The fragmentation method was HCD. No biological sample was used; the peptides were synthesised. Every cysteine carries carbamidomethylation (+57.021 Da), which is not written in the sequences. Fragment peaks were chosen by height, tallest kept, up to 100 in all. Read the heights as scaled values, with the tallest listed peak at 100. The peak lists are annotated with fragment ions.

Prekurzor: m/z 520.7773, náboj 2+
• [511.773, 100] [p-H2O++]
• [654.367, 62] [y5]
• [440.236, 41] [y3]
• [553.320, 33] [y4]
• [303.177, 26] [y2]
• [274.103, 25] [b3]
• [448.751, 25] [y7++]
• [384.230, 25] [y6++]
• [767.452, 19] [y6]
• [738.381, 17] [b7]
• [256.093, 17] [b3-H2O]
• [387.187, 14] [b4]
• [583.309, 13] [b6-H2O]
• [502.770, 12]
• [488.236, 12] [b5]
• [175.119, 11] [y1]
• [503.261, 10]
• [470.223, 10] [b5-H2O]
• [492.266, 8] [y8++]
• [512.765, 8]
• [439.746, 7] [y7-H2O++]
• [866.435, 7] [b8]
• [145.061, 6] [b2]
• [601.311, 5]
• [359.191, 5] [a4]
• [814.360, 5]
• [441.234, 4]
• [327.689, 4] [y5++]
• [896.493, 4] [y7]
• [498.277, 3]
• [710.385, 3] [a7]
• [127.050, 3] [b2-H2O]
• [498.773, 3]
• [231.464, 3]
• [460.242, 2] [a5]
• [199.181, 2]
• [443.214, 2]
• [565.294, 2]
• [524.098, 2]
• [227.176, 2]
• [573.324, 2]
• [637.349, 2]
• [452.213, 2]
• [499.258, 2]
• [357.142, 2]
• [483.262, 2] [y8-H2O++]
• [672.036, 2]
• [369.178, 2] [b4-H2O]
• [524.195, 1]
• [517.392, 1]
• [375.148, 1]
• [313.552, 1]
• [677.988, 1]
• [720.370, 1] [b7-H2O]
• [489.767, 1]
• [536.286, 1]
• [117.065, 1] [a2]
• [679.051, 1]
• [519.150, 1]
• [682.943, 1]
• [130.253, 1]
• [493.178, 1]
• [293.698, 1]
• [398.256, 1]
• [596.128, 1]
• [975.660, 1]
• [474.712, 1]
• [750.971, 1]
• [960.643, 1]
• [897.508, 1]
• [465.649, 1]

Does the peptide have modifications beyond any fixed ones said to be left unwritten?
Modifications to report: none.

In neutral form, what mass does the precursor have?
It is 1039.540 Da, since (m/z − 1.00728) × 2 gives that value.

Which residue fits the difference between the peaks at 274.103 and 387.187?
Between the peaks lies a gap of 113.084, matching leucine or isoleucine (L/I), for which the residue mass is 113.084.

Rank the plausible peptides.
GSELTLHQR, 99%